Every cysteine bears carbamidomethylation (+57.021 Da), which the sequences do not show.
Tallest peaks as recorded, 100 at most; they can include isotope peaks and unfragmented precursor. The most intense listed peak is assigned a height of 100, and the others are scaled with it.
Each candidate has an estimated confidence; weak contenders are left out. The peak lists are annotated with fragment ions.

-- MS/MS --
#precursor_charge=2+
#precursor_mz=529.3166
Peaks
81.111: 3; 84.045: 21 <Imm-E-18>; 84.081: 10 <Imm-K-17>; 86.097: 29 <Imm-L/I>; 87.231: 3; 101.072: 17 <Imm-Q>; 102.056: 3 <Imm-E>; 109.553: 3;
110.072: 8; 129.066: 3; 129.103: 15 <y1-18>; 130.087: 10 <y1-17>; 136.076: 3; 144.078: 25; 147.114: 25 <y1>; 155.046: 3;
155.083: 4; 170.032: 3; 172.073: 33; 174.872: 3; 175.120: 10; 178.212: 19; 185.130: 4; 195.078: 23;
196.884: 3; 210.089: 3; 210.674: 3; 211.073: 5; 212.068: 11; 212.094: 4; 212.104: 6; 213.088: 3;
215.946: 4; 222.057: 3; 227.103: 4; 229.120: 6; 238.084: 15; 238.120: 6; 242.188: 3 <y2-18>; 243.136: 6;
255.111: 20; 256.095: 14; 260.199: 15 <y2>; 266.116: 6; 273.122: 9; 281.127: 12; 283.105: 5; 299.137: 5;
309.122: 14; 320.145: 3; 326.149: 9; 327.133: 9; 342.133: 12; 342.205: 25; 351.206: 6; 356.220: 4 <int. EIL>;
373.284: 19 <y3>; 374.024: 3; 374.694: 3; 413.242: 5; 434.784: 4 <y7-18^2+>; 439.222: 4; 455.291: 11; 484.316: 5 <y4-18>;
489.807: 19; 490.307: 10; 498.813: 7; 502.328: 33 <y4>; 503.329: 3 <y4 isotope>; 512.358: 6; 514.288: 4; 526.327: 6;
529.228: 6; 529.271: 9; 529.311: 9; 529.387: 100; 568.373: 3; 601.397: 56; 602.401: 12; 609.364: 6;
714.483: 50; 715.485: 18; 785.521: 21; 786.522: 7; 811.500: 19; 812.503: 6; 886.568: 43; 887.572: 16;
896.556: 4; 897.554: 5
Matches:
1) (ac)-EKQKEILK: 0.99
PTMs: acetylation on the N-terminus | Chemical formula: C47H84N12O15 | Precursor mass error: +0.7 ppm | Backbone bonds with an ion: 4 of 7 | Order taken from the database: E1-K4

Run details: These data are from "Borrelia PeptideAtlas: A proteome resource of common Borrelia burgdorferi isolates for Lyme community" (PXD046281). Organism of origin: Borreliella burgdorferi. Experimental condition: run type: fraction series; strain: B31-5A4; extract: total proteome, high pH reversed-phase fractionation; fraction: fraction 4.